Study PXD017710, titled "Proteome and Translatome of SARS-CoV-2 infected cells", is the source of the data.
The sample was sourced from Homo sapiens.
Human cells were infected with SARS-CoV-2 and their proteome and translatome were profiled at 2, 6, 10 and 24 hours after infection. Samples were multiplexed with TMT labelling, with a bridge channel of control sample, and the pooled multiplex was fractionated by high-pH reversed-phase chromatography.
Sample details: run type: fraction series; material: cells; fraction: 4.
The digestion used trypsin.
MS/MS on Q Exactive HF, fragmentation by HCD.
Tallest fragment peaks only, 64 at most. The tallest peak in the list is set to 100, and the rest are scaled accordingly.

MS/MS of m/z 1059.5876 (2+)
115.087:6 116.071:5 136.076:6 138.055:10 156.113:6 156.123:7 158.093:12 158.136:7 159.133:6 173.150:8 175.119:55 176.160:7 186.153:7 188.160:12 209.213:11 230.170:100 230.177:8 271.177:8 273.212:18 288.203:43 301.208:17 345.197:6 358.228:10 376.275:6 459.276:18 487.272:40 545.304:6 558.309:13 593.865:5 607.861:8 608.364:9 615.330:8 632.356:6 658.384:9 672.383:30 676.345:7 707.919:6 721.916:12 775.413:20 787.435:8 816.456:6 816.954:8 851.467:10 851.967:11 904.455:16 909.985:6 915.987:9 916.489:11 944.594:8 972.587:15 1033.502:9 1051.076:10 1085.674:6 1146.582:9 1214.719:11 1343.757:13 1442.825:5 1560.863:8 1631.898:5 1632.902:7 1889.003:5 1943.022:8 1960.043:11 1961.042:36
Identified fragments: 175.119 = y1 | 288.203 = y2 | 545.304 = y4 | 676.345 = y5 | 775.413 = y6 | 904.455 = y7 | 1033.502 = y8 | 1146.582 = y9 | 1560.863 = y11 | 1631.898 = y12 | 816.456 = y12^2 | 301.208 = b1 | 358.228 = b2 | 487.272 = b3 | 558.309 = b4 | 615.330 = b5 | 972.587 = b6 | 1085.674 = b7 | 1214.719 = b8 | 607.861 = b8^2 | 1343.757 = b9 | 672.383 = b9^2 | 1442.825 = b10 | 721.916 = b10^2 | 787.435 = b11^2 | 851.467 = b12^2 | 915.987 = b13^2 | 158.093 = y1-NH3 | 271.177 = y2-NH3 | 273.212 = a1 | 459.276 = a3 | 944.594 = a6 | 1051.076 = precursor-NH3^2 | 230.170 = whole tag | 608.364 = b8^2+i | 816.954 = y12^2+i | 851.967 = b12^2+i | 916.489 = b13^2+i | 1632.902 = y12+i
Sequence: (tmt)-AGEAGK(tmt)LEEVMQELR [firm]
Mods: a TMT 6/10/11-plex tag on the N-terminus and a TMT 6/10/11-plex tag on K6
Chemical formula: C85[13C]8H158N22[15N]2O29S
Theoretical neutral mass: 2117.1556 Da
Intensity explained: 75%
Cleavages seen: 14 of 14
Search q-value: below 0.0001
From protein: Coronin-1B (CORO1B, Q9BR76)
Protein positions: 447-461
Precursor neutral mass: 2117.161 Da
Order not shown by the fragments: none